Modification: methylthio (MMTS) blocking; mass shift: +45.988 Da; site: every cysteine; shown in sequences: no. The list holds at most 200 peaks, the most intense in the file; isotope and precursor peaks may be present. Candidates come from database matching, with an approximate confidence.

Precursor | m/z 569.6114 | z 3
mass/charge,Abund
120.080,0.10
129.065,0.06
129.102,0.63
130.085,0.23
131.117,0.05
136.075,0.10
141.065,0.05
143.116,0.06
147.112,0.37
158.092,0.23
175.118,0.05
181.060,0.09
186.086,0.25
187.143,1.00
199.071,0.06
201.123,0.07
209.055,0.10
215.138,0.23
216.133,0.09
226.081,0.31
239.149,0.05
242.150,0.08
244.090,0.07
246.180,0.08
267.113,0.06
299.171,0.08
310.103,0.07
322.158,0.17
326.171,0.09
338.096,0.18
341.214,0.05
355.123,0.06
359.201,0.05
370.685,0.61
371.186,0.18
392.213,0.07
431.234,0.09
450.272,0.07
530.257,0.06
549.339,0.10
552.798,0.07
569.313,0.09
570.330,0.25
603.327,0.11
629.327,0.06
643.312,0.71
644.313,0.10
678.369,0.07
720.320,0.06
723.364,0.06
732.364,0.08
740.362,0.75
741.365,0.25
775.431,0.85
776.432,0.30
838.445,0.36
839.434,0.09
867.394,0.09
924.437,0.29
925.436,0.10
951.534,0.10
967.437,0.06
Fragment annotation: 120.080 immonium F, 129.102 y1-H2O, 130.085 y1-NH3, 147.112 y1, 226.081 b2-H2O, 244.090 b2, 246.180 y2, 326.171 internal-PEV, 355.123 b3-H2O, 450.272 y4, 530.257 internal-PEVGF, 549.339 y5, 552.798 y10 2+, 603.327 y11 2+, 629.327 internal-PEVGFV, 678.369 y6, 723.364 y13-H2O 2+, 732.364 y13 2+, 775.431 y7, 776.432 y7 isotope
Leading candidate: ENEETNSKPEVGFVK [confident, 99%]
Monoisotopic mass: 1705.8159 Da | Mass error: -2.1 ppm | Share of listed intensity explained: 33% | Bonds covered: 9 of 14 | Source protein: Nucleoporin NUP133 (NUP133, P36161) | Protein positions: 481-495 | Species: Saccharomyces cerevisiae | Observed mass: 1705.812 Da | Residues whose order the peaks leave open: E1-N2, N6-K8, G12-F13

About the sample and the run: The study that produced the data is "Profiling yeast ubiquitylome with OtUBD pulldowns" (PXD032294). Species: Saccharomyces cerevisiae. Experimental condition: material: whole cell lysate, affinity pulldown eluate; medium: YPD; time: mid-exponential phase. Protease used: trypsin. Spectrometer: Q Exactive.